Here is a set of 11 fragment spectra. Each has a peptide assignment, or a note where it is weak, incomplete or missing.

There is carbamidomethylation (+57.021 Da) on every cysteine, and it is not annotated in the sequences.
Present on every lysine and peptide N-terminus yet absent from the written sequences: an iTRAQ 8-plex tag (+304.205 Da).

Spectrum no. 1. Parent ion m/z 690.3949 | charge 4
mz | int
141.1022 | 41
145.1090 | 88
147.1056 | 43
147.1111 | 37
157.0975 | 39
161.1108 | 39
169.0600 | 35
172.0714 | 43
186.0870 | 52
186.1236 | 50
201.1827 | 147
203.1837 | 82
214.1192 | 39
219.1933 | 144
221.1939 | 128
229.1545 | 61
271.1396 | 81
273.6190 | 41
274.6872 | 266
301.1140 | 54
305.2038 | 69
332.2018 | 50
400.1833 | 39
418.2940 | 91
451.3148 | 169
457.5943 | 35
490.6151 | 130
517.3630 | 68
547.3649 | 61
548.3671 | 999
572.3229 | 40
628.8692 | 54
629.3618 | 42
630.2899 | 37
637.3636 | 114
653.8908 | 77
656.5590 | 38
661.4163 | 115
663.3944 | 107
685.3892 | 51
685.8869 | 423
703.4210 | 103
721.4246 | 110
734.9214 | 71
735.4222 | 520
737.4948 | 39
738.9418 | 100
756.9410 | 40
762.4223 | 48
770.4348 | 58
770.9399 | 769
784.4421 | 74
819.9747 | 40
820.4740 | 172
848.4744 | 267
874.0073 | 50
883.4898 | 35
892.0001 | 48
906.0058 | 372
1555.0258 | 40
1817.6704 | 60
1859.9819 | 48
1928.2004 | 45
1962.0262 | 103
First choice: KVM(+15.99)CLNVAVGNVGQDPK via the M+1 peak, probability 0.98
Elemental formula: C98[13C]21H205N32[15N]3O34S2 | Theoretical neutral mass: 2756.5445 Da
Fragment assignments: 157.0975 (int VG), 172.0714 (int GN), 186.0870 (int GQ), 186.1236 (int NV-CO), 214.1192 (int NV), 271.1396 (int VGN), 274.6872 (y2^2), 301.1140 (int GQD), 332.2018 (y3^2), 400.1833 (int VGQD), 451.3148 (y1), 548.3671 (y2), 572.3229 (b4^2), 628.8692 (b5^2), 629.3618 (b5^2 iso1), 663.3944 (y3), 685.3892 (y11-H2O^2), 685.8869 (b6^2), 735.4222 (b7^2), 762.4223 (b8-NH3^2), 770.9399 (b8^2), 820.4740 (b9^2), 848.4744 (y5), 906.0058 (b11^2)

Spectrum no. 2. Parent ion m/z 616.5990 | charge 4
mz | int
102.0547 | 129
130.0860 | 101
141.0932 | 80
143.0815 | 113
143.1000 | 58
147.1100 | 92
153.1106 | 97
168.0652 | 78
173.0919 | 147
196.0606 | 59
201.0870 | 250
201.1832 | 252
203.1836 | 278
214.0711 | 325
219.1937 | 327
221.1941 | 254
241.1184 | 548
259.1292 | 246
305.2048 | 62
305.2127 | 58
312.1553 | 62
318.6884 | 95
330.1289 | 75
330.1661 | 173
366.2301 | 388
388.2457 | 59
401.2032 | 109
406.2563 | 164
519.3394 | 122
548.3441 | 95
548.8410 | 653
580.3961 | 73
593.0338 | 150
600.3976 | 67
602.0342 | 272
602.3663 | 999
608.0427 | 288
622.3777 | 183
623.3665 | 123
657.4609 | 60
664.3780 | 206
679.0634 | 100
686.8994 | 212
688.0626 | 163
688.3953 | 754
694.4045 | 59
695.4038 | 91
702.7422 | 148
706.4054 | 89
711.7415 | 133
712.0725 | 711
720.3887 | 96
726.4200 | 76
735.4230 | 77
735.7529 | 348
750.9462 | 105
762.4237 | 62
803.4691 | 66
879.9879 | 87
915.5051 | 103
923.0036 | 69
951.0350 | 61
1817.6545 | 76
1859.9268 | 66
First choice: no confident match

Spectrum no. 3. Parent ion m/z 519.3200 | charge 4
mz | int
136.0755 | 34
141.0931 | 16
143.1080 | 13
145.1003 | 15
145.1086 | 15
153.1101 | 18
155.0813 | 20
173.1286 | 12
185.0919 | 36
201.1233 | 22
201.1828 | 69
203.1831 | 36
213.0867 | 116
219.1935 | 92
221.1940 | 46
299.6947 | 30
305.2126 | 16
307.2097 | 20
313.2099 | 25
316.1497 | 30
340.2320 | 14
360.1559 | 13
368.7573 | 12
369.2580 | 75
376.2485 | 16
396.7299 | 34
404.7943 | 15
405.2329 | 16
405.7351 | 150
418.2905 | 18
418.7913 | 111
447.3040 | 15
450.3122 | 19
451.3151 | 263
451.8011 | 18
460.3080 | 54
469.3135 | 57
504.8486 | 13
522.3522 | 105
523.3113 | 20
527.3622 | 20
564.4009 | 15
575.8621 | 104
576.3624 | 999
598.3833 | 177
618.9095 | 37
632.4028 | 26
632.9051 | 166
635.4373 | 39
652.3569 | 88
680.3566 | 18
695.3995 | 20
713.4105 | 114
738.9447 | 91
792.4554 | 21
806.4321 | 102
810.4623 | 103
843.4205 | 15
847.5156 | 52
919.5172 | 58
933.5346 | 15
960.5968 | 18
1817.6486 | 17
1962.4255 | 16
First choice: KVTVDLPDFK, probability 0.99
Elemental formula: C75[13C]21H160N21[15N]3O25 | Theoretical neutral mass: 2073.2602 Da
Fragment assignments: 173.1286 (int VT-CO), 185.0919 (int PD-CO), 201.1233 (int VT), 213.0867 (int PD), 299.6947 (y2^2), 305.2126 (cleaved tag), 316.1497 (int TVD), 360.1559 (int PDF), 369.2580 (b1^2), 396.7299 (y4-H2O^2), 405.7351 (y4^2), 418.7913 (b2^2), 451.3151 (y1), 460.3080 (b3-H2O^2), 469.3135 (b3^2), 576.3624 (b5^2), 598.3833 (y2), 632.9051 (b6^2), 695.3995 (y3-H2O), 713.4105 (y3), 738.9447 (b8^2), 792.4554 (y4-H2O), 810.4623 (y4)

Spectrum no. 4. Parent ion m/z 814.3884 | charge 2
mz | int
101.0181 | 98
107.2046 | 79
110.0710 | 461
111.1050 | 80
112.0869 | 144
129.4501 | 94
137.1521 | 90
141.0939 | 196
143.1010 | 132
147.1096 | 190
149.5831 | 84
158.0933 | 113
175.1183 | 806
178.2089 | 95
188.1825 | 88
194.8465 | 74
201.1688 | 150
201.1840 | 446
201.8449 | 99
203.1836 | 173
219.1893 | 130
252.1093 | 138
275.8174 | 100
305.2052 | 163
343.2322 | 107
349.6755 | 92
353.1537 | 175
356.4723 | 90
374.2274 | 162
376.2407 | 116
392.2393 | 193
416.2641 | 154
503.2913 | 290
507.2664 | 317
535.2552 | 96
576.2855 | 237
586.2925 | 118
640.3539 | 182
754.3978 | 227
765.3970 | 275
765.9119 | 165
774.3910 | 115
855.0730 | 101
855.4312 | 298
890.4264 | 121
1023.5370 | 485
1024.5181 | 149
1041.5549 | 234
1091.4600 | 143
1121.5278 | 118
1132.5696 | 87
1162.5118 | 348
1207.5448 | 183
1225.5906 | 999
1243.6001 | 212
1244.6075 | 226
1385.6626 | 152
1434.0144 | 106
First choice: SDS(+79.97)VTNHSGALR, probability 0.95
Elemental formula: C56[13C]7H107N21[15N]O26P | Theoretical neutral mass: 1626.7670 Da
Fragment assignments: 110.0710 (immonium H), 112.0869 (immonium R-NH3), 158.0933 (y1-NH3), 175.1183 (y1), 353.1537 (int TNH), 392.2393 (b1), 416.2641 (y4), 503.2913 (y5), 507.2664 (b2), 576.2855 (b3-H3PO4), 586.2925 (b9-H3PO4^2), 640.3539 (y6), 754.3978 (y7), 765.3970 (prec-H3PO4^2), 855.4312 (y8), 890.4264 (b6-H3PO4), 1023.5370 (y10-H3PO4), 1121.5278 (y10)

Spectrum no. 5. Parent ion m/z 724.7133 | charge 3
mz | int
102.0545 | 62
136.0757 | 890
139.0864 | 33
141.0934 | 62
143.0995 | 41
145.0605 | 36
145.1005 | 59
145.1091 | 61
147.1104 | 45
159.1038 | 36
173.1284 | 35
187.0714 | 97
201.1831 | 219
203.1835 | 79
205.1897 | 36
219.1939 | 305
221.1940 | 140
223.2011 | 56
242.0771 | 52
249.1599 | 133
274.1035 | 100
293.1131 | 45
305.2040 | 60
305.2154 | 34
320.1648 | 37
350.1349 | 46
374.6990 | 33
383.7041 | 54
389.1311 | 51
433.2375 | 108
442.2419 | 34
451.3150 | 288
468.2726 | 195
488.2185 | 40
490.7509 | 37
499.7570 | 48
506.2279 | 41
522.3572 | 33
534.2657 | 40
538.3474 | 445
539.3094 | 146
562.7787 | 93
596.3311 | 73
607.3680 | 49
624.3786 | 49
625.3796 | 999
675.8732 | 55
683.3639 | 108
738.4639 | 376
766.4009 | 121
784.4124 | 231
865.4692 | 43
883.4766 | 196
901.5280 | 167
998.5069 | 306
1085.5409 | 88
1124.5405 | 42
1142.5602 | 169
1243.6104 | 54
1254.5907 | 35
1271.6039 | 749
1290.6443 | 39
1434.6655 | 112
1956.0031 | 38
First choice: YAGSTVDSGEYLSSK, probability 0.99
Elemental formula: C81[13C]14H150N22[15N]2O33 | Theoretical neutral mass: 2171.1208 Da
Fragment assignments: 102.0545 (immonium E), 136.0757 (immonium Y), 145.0605 (int GS), 187.0714 (int GE), 274.1035 (int SGE), 293.1131 (int EY), 305.2154 (cleaved tag), 350.1349 (int GEY), 389.1311 (int DSGE), 451.3150 (y1), 468.2726 (b1), 538.3474 (y2), 539.3094 (b2), 596.3311 (b3), 607.3680 (y3-H2O), 625.3796 (y3), 683.3639 (b4), 738.4639 (y4), 766.4009 (b5-H2O), 784.4124 (b5), 865.4692 (b6-H2O), 883.4766 (b6), 901.5280 (y5), 998.5069 (b7), 1085.5409 (b8), 1124.5405 (b9-H2O), 1142.5602 (b9), 1243.6104 (a10), 1271.6039 (b10), 1434.6655 (b11)

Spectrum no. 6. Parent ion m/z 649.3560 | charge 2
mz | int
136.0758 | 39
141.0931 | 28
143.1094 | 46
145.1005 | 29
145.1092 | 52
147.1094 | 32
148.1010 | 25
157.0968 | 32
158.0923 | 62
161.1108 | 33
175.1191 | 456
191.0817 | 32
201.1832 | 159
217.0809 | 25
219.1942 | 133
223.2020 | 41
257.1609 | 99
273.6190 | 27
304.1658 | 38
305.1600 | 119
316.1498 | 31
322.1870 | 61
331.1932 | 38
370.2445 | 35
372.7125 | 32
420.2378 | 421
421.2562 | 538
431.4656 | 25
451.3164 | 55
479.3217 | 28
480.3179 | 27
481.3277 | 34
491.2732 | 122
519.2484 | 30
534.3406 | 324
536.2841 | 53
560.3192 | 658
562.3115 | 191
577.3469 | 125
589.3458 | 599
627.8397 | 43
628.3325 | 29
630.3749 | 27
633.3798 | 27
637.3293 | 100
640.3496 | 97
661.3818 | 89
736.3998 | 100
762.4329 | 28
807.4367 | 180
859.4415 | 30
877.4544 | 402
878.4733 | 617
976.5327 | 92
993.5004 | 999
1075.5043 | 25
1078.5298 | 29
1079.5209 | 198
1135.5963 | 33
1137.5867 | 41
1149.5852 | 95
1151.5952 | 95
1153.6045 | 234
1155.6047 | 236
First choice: DAAVTDVFR, probability 0.99
Elemental formula: C50[13C]7H92N15[15N]O18 | Theoretical neutral mass: 1296.6981 Da
Fragment assignments: 158.0923 (y1-NH3), 175.1191 (y1), 217.0809 (int TD), 305.1600 (y2-NH3), 316.1498 (int VTD), 322.1870 (y2), 420.2378 (b1), 421.2562 (y3), 491.2732 (b2), 536.2841 (y4), 562.3115 (b3), 633.3798 (a4), 637.3293 (y5), 640.3496 (prec-H2O^2), 661.3818 (b4), 736.3998 (y6), 762.4329 (b5), 807.4367 (y7), 859.4415 (b6-H2O), 877.4544 (b6), 878.4733 (y8), 976.5327 (b7)

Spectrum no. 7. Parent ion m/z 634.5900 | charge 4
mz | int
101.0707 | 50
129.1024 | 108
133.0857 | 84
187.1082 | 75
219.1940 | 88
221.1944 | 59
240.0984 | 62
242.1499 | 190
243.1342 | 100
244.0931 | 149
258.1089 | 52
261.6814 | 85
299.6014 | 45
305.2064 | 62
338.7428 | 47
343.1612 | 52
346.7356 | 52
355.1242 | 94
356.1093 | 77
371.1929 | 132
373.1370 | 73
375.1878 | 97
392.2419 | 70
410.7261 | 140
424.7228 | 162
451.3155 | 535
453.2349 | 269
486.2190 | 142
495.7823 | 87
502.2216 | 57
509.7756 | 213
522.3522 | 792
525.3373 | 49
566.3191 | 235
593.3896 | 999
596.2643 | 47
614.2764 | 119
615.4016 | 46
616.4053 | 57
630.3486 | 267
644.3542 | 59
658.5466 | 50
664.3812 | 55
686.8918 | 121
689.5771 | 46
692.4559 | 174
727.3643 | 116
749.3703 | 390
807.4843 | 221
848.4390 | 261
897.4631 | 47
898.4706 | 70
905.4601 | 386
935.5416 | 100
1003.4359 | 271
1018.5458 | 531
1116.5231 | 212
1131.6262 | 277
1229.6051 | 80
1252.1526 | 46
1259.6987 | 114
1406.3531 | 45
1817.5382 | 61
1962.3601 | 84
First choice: no confident match

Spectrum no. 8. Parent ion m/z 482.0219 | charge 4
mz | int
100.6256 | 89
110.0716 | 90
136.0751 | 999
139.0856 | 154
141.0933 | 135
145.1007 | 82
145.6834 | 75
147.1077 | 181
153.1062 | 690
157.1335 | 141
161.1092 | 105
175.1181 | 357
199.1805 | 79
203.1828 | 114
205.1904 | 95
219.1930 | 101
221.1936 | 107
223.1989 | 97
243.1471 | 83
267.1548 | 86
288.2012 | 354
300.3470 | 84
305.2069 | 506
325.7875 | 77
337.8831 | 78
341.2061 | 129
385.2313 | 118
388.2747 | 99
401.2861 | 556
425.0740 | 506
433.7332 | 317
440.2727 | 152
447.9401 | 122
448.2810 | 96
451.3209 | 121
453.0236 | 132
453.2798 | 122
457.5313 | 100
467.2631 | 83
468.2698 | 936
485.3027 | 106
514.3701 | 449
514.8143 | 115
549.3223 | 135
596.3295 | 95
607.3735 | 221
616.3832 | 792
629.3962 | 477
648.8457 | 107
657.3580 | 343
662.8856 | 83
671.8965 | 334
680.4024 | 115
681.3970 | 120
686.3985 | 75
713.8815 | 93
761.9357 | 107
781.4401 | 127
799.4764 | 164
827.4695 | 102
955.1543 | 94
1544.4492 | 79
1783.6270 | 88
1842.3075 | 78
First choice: YQKS(+79.97)TDLLIR, probability 0.90; alternatively YQKST(+79.97)DLLIR, probability 0.10
Positional isomers that this scan does not fully resolve.
Elemental formula: C69[13C]14H142N21[15N]2O26P | Theoretical neutral mass: 1924.0644 Da
Fragment assignments, assuming the first: 136.0751 (immonium Y), 175.1181 (y1), 288.2012 (y2), 305.2069 (cleaved tag), 401.2861 (y3), 440.2727 (a1), 457.5313 (prec-H3PO4^4), 468.2698 (b1), 514.3701 (y4), 514.8143 (b3^2), 549.3223 (b4-H3PO4^2), 596.3295 (b2), 616.3832 (y8-H3PO4^2), 629.3962 (y5), 648.8457 (b5^2), 657.3580 (b6-H3PO4^2), 680.4024 (y9-H3PO4^2), 799.4764 (y7-H3PO4)

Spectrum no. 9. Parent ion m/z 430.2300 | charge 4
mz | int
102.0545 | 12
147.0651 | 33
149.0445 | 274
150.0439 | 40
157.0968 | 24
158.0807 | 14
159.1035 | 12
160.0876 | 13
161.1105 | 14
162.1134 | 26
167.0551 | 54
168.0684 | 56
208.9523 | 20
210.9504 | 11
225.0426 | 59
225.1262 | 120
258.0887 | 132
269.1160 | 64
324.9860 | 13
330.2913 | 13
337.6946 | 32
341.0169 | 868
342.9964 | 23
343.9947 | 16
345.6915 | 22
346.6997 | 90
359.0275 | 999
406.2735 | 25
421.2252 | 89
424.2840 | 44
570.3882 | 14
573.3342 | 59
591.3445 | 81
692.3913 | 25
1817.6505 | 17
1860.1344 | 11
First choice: unassigned

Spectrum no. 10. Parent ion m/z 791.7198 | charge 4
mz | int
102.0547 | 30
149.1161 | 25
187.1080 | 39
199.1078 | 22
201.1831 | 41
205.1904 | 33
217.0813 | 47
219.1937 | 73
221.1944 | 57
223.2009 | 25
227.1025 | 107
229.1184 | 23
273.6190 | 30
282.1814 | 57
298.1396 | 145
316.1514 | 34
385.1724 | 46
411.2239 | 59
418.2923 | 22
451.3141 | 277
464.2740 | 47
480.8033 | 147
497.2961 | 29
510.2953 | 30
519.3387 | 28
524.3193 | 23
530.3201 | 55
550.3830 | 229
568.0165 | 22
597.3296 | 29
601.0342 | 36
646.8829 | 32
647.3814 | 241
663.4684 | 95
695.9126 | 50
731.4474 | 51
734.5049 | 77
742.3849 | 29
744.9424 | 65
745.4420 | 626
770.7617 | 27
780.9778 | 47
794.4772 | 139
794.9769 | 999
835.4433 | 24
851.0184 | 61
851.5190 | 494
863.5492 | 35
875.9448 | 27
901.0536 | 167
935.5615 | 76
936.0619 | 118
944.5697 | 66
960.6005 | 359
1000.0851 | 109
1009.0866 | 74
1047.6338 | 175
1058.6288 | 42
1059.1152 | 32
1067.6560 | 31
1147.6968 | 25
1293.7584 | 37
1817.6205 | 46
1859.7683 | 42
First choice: KTQTPEPVVIVSEVSPEALVK via the M+1 peak, probability 0.99
Elemental formula: C122[13C]21H244N33[15N]3O42 | Theoretical neutral mass: 3161.8679 Da
Fragment assignments: 102.0547 (immonium E), 187.1080 (int VS), 199.1078 (int TP), 217.0813 (int SE), 227.1025 (int PE), 229.1184 (int EV), 298.1396 (int PEA), 316.1514 (int VSE), 385.1724 (int SPEA), 411.2239 (int PEAL), 451.3141 (y1), 480.8033 (y6^2), 510.2953 (int PEALV), 524.3193 (y7^2), 550.3830 (y2), 647.3814 (b6^2), 663.4684 (y3), 695.9126 (b7^2), 734.5049 (y4), 745.4420 (b8^2), 794.9769 (b9^2), 851.5190 (b10^2), 863.5492 (y5), 901.0536 (b11^2), 935.5615 (y15^2), 936.0619 (b12-NH3^2), 944.5697 (b12^2), 960.6005 (y6), 1000.0851 (y16^2), 1009.0866 (b13^2), 1047.6338 (y7), 1058.6288 (b14^2), 1059.1152 (b14^2 iso1), 1067.6560 (b4), 1147.6968 (b5-NH3), 1293.7584 (b6)

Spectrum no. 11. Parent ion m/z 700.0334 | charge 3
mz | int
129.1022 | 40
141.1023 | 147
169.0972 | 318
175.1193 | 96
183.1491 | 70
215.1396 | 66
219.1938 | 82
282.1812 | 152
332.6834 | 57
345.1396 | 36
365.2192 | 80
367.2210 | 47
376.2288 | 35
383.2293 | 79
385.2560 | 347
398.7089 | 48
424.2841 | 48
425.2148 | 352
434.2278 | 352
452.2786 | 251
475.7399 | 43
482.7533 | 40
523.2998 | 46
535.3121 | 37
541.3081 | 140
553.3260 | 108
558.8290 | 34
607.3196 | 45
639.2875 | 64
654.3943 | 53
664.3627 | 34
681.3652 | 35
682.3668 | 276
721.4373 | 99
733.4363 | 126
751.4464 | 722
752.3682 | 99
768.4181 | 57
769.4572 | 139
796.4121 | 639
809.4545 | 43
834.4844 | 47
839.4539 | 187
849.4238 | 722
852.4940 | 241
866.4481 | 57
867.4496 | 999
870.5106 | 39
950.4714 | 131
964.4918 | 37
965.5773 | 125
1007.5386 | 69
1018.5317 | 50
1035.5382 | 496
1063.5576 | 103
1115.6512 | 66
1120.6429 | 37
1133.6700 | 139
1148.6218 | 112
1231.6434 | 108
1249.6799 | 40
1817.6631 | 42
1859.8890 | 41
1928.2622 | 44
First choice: FTENAPALTPLSS(+79.97)PIR, probability 0.85; alternatively FTENAPALTPLS(+79.97)SPIR, probability 0.10
Positional isomers that this scan does not fully resolve.
Elemental formula: C84[13C]7H149N23[15N]O30P | Theoretical neutral mass: 2097.0814 Da
Fragment assignments, assuming the first: 141.1023 (int AP-CO), 169.0972 (int AP), 175.1193 (y1), 215.1396 (int LT), 282.1812 (int PAL), 345.1396 (int TEN), 376.2288 (y7-H3PO4^2), 383.2293 (int PALT), 385.2560 (y3), 424.2841 (a1), 425.2148 (y7^2), 452.2786 (b1), 475.7399 (y8^2), 535.3121 (b2-H2O), 541.3081 (y5-H3PO4), 553.3260 (b2), 607.3196 (y11-H2O^2), 639.2875 (y5), 664.3627 (b3-H2O), 682.3668 (b3), 751.4464 (y7-H3PO4), 752.3682 (y6), 768.4181 (a4), 796.4121 (b4), 839.4539 (a5), 849.4238 (y7), 852.4940 (y8-H3PO4), 867.4496 (b5), 950.4714 (y8), 964.4918 (b6), 965.5773 (y9-H3PO4), 1007.5386 (a7), 1035.5382 (b7), 1063.5576 (y9), 1120.6429 (a8), 1133.6700 (y11-H3PO4), 1148.6218 (b8), 1231.6434 (y11), 1249.6799 (b9)

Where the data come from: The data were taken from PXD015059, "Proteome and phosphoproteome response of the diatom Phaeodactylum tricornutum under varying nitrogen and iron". This sample is of Phaeodactylum tricornutum origin. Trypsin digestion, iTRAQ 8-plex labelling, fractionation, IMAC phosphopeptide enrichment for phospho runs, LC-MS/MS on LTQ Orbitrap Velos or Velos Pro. The mass spectrometer was LTQ Orbitrap Velos.